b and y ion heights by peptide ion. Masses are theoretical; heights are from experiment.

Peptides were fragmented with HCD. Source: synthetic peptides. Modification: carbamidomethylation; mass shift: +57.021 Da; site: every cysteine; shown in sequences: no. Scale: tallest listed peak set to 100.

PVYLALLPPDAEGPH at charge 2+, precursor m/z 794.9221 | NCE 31
156.077/2(y1) 197.128/19(b2) 253.130/3(y2) 310.151/7(y3) 360.192/30(b3) 439.194/3(y4) 473.276/15(b4) 510.231/13(y5)
544.313/33(b5) 625.258/4(y6) 657.397/30(b6) 722.310/8(y7) 770.481/4(b7) 819.363/100(y8) 932.447/14(y9) 1045.531/7(y10)
1116.568/8(y11) 1229.652/3(y12) 1392.716/2(y13)

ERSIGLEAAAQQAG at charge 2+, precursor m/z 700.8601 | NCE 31
147.076/19(y2) 275.135/37(y3) 286.151/8(b2) 373.183/6(b3) 393.211/10(b7²⁺) 403.194/10(y4) 428.730/52(b8²⁺) 464.248/64(b9²⁺)
474.231/5(y5) 486.267/21(b4) 499.767/31(b10²⁺) 543.289/8(b5) 545.268/2(y6) 563.796/19(b11²⁺) 616.305/3(y7) 627.826/36(b12²⁺)
656.373/28(b6) 663.344/29(b13²⁺) 785.415/51(b7) 856.452/64(b8) 927.489/100(b9) 998.527/94(b10) 1126.585/73(b11) 1254.644/7(b12)

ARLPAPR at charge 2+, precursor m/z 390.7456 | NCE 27
175.119/35(y1) 220.634/8(y4²⁺) 228.146/24(b2) 272.172/9(y2) 277.176/7(y5²⁺) 341.230/10(b3) 343.209/7(y3) 355.227/7(y6²⁺)
440.262/100(y4) 509.319/68(b5) 553.346/65(y5) 606.372/13(b6)

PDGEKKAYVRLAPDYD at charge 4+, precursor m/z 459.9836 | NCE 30
134.045/100(y1) 213.087/31(b2) 270.108/5(b3) 297.108/11(y2) 328.174/11(b6²⁺) 363.693/7(b7²⁺) 382.208/3(b10³⁺) 399.151/17(b4)
419.903/3(b11³⁺) 443.582/58(b12³⁺) 445.224/3(b8²⁺) 475.933/7(b13³⁺) 494.759/1(b9²⁺) 514.275/95(b14³⁺) 527.246/7(b5) 568.630/1(b15³⁺)
572.809/5(b10²⁺) 629.351/5(b11²⁺) 655.341/5(b6) 664.870/59(b12²⁺) 726.378/3(b7) 770.910/95(b14²⁺)